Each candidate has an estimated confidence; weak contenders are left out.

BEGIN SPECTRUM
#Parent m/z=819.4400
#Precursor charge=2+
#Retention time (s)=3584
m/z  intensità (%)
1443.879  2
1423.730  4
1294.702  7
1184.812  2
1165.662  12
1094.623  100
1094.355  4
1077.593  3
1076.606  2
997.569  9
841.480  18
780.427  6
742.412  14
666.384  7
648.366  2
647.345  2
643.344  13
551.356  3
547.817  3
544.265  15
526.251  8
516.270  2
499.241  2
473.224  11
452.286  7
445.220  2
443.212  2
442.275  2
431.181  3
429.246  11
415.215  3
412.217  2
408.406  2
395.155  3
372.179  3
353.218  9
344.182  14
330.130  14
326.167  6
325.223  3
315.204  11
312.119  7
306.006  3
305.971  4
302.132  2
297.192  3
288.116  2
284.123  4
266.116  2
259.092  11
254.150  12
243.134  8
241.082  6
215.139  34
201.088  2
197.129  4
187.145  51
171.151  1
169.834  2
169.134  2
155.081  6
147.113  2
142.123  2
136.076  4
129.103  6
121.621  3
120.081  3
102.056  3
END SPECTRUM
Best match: TLEEAPGVVVVDNPAK 0.99
Mods: none | Calculated monoisotopic mass: 1636.8672 Da | Error: -1.1 ppm | Intensity explained: 65% | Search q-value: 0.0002 | Protein: Aspartate-semialdehyde dehydrogenase (asd, Q17ZW9) | Residues: 258-273 | Measured neutral mass: 1636.865 Da
Assignments: 147.11 -> y1, 315.20 -> y3, 429.25 -> y4, 643.34 -> y6, 742.41 -> y7, 841.48 -> y8, 997.57 -> y10, 547.82 -> y11^2, 1165.66 -> y12, 1294.70 -> y13, 215.14 -> b2, 344.18 -> b3, 473.22 -> b4, 544.27 -> b5, 129.10 -> y1-H2O, 297.19 -> y3-H2O, 412.22 -> y4-NH3, 1077.59 -> y11-NH3, 197.13 -> b2-H2O, 526.25 -> b5-H2O, 1076.61 -> b11-H2O, 187.15 -> a2, 516.27 -> a5, 155.08 -> internal PG, 201.09 -> internal EA, 241.08 -> internal EE-H2O, 243.13 -> internal LE, 254.15 -> internal PGV, 259.09 -> internal EE, 312.12 -> internal EEA-H2O, 330.13 -> internal EEA, 353.22 -> internal PGVV, 372.18 -> internal LEE, 443.21 -> internal LEEA, 452.29 -> internal PGVVV, 551.36 -> internal PGVVVV, 102.06 -> Imm-E

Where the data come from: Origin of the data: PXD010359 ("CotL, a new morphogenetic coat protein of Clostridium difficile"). Sampled organism(s): Clostridioides difficile 630. Conditions of this sample: strain: 630; material: spores; extract: total spore proteins, urea 8 M. The protease used was trypsin. Note that the data were acquired on Q Exactive HF with HCD fragmentation.